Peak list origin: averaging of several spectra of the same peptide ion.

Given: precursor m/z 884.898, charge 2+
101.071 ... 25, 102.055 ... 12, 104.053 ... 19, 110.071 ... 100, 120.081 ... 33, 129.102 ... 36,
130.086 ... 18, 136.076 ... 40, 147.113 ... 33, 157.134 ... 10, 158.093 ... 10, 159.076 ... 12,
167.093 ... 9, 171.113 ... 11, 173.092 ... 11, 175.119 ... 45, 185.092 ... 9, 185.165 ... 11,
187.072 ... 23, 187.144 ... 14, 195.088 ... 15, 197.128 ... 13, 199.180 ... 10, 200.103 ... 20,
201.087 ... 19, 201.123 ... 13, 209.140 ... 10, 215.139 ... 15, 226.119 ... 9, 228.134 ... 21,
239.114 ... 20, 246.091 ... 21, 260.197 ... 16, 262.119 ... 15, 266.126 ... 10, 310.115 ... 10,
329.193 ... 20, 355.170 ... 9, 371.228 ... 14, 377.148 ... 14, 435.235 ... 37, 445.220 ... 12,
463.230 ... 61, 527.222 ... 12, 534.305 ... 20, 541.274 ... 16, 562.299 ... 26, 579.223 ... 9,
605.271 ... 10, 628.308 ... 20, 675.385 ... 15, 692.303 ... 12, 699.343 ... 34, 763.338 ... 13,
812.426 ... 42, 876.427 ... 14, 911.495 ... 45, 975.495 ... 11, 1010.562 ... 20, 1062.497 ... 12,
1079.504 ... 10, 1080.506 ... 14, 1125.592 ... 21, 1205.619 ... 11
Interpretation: GEMN(deam)FDVVIASPDAM(ox)R (confidence 0.90)
Modifications: deamidation on N4 and oxidation on M15
Molecular formula: C74H117N19O27S2
Calculated mass: 1767.7808 Da
Explained intensity: 34%
Organism: Escherichia coli
Residues whose order the peaks leave open: G1-E2, M3-V7, P12-M15
Fragment assignments:
- 102.055: imm E
- 104.053: imm M
- 120.081: imm F
- 158.093: y1-NH3+
- 159.076: a2+
- 175.119: y1+
- 187.072: b2+
- 329.193: y3-CH4SO+
- 541.274: y5-CH4SO+
- 605.271: y5+
- 628.308: y6-CH4SO+
- 692.303: y6+
- 699.343: y7-CH4SO+
- 763.338: y7+
- 812.426: y8-CH4SO+
- 876.427: y8+
- 911.495: y9-CH4SO+
- 975.495: y9+
- 1010.562: y10-CH4SO+
- 1125.592: y11-CH4SO+

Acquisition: Species: Escherichia coli. Dissociation method: HCD.